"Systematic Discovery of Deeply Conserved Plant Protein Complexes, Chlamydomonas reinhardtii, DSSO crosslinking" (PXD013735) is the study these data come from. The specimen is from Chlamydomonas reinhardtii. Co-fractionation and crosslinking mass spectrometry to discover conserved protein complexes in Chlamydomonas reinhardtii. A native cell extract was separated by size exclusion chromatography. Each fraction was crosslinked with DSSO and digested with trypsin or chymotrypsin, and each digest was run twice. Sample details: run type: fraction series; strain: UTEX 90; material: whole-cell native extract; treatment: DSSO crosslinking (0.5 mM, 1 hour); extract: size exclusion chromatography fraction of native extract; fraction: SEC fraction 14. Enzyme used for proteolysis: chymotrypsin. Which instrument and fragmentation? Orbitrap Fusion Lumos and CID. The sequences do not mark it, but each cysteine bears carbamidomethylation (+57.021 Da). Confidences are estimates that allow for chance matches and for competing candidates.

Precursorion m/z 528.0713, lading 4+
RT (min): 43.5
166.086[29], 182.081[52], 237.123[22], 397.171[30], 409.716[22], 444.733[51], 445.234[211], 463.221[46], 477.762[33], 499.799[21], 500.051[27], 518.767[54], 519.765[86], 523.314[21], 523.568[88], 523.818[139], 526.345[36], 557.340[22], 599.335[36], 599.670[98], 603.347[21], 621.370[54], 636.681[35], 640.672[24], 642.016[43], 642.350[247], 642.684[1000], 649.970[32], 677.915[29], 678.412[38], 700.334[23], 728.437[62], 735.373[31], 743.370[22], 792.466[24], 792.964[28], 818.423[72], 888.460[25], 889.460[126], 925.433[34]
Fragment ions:
ion	m/z
parent-17(4+)	523.82
parent-18(4+)	523.57
y12(2+)	728.44
y10(2+)	621.37
y11(2+) iso1	678.41
b4	526.35
y11(2+)	677.92
y13(2+) iso1	792.96
y13(2+)	792.47
y9(2+)	557.34
Peptide call: RQIKQTLQTERNIIRVL
Probability correct: 0.90
Other possibilities: -
Molecular formula: C91H165N31O26
Monoisotopic mass: 2108.2542 Da
Matched intensity: 17%
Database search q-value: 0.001
Stretches of unproven order: R1-K4, T9-L17